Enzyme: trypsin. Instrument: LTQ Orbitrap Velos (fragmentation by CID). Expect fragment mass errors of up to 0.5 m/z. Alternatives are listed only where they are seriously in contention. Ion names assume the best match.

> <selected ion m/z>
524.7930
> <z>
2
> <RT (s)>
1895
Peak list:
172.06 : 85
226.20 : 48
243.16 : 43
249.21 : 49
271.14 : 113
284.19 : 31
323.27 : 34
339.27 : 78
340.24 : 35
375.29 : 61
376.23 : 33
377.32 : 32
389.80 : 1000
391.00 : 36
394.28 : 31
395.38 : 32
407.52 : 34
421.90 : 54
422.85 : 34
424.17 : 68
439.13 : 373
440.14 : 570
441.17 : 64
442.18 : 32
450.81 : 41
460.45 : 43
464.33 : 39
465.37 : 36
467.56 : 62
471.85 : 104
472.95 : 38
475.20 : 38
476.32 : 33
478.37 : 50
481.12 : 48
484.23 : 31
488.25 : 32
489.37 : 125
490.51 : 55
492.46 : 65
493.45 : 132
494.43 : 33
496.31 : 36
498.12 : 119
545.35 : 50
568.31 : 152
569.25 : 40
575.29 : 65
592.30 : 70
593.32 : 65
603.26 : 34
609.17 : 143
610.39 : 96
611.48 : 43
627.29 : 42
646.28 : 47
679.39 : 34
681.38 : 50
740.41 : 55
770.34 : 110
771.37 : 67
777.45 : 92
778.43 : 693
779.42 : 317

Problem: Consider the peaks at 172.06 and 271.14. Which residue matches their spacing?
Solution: The gap amounts to 99.08; the matching residue is valine (V) at residue mass 99.07.

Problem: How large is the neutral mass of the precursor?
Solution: The neutral mass is 1047.571 Da, from (m/z − 1.00728) × 2.

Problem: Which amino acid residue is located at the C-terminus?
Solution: Arginine, i.e. R.

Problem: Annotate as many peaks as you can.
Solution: 440.14 (y4), 568.31 (y5), 681.38 (y6), 778.43 (y7), 389.80 (y7++), 439.13 (y8++), 172.06 (b2), 271.14 (b3), 464.33 (b5-NH3), 592.30 (b6-NH3), 243.16 (a3), 441.17 (y4 iso1), 569.25 (y5 iso1), 779.42 (y7 iso1)

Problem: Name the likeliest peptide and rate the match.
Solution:
1) GNVPLQPSAR[Label:13C(6)15N(4)] [99%]